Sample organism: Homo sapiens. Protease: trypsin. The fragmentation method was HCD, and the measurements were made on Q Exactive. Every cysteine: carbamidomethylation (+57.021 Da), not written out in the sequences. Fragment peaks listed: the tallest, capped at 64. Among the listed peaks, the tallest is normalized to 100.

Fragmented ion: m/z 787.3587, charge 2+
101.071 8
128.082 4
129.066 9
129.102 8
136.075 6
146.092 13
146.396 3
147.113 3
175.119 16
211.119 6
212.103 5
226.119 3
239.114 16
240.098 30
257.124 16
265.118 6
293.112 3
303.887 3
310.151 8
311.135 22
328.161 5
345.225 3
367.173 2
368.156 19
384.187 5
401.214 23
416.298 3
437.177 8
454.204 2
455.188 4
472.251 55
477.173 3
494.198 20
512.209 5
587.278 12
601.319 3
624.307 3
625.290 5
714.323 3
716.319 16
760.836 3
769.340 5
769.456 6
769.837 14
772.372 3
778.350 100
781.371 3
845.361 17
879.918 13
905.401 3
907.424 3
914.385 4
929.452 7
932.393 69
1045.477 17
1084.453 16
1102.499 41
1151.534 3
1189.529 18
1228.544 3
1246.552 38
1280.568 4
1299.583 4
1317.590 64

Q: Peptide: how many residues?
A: It contains 15 residues.

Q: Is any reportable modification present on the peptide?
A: No modifications to list.

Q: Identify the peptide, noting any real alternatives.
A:
1) QQAGSGLSEEDAPER (0.99)

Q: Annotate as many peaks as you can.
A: 175.119: y1, 401.214: y3, 472.251: y4, 587.278: y5, 716.319: y6, 845.361: y7, 932.393: y8, 1045.477: y9, 1102.499: y10, 1189.529: y11, 1246.552: y12, 1317.590: y13, 257.124: b2, 328.161: b3, 384.187: y3-NH3, 914.385: y8-H2O, 1228.544: y12-H2O, 1299.583: y13-H2O, 714.323: y14-H2O^2+, 239.114: b2-H2O, 240.098: b2-NH3, 310.151: b3-H2O, 311.135: b3-NH3, 367.173: b4-H2O, 368.156: b4-NH3, 454.204: b5-H2O, 455.188: b5-NH3, 512.209: b6-NH3, 624.307: b7-H2O, 625.290: b7-NH3, 1084.453: b11-H2O, 101.071: a1, 778.350: precursor-H2O^2+, 129.066: int(AG)

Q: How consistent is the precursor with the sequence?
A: theoretical_mz=787.3581; error=+0.8 ppm.

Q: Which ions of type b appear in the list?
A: b2 and b3.